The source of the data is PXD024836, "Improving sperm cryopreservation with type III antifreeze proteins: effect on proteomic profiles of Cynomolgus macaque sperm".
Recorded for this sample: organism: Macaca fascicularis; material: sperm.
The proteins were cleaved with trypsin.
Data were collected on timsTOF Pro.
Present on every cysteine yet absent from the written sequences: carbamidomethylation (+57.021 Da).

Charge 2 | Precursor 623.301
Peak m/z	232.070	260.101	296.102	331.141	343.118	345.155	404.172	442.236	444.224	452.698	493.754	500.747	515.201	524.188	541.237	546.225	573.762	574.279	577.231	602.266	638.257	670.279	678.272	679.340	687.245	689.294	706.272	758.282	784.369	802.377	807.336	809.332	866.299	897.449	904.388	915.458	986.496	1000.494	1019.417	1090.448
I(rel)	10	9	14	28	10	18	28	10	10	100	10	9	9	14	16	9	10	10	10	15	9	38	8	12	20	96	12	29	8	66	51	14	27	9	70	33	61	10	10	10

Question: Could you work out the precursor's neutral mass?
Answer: The expression (m/z − 1.00728) × 2 evaluates to 1244.587 Da.

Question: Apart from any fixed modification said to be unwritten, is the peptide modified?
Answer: No modification to report.

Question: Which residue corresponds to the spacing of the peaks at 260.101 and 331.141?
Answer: They sit 71.040 apart, and that matches alanine (A) (residue mass 71.037).

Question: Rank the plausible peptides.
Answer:
1) VCALLSCASHK (high)

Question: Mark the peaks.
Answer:
689.294: y6
802.377: y7
986.496: y9
915.458: y8
331.141: b3
345.155: y6^2
541.237: b10-18^2
602.266: y5
442.236: y4
444.224: b4
573.762: y10^2
493.754: y9^2
260.101: b2
897.449: y8-18
784.369: y7-18

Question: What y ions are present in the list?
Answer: y4, y5, y6, y7, y8, y9 and y10.

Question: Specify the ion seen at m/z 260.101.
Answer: The identity of the m/z 260.101 peak is b2: the first 2 residues (VC), charge 1+.